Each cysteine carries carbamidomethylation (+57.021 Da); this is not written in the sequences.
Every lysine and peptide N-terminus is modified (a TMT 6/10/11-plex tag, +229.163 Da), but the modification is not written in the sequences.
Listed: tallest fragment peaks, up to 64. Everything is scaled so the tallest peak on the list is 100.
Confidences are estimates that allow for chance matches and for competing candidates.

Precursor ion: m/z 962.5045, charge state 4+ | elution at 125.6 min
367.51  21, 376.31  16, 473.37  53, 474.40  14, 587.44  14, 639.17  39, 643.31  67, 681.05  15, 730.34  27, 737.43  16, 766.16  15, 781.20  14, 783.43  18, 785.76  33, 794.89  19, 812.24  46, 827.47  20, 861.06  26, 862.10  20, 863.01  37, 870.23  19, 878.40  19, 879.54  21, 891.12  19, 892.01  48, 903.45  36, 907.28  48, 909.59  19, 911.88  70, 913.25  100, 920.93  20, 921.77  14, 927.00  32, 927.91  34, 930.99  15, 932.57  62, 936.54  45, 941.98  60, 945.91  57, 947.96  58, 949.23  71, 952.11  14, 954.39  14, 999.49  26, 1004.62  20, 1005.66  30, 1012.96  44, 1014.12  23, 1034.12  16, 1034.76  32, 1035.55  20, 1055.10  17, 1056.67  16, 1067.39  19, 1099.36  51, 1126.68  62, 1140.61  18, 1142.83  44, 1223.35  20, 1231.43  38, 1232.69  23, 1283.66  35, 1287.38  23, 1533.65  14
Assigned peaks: 367.51 -> y2(2+); 376.31 -> y1; 587.44 -> b1; 870.23 -> b10(2+); 920.93 -> b11(2+); 947.96 -> y13(2+); 1004.62 -> y14(2+); 1005.66 -> a4; 1012.96 -> b13(2+); 1055.10 -> y15(2+)
Suggested sequence: KPWYLEECSSTLATTYSSGESYDKK, probability 99%
Modifications: only the fixed ones | Formula: C161[13C]16H272N34[15N]4O54S | Mass error: +1.1 ppm | Explained intensity: 13% | Bond coverage: 7 of 24 | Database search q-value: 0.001 | Protein match: Proprotein convertase subtilisin/kexin type 5 (PCSK5, Q92824) | Residues: 344-368 | Species: Homo sapiens | Observed mass: 3845.989 Da | Order not fixed by the main ion series: P2-S10, T14-D23

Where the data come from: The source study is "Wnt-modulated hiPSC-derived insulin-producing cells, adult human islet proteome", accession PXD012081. Taxonomy: Homo sapiens. Experimental condition: run type: fraction series; material: hiPSC-derived pancreatic endocrine cells and adult pancreatic islets (mixed in TMT pool); extract: basic pH reversed-phase peptide fraction. Digest: trypsin. Spectra from Orbitrap Fusion, fragmentation method CID. Low-resolution MS/MS; allow 0.5 m/z on fragment masses.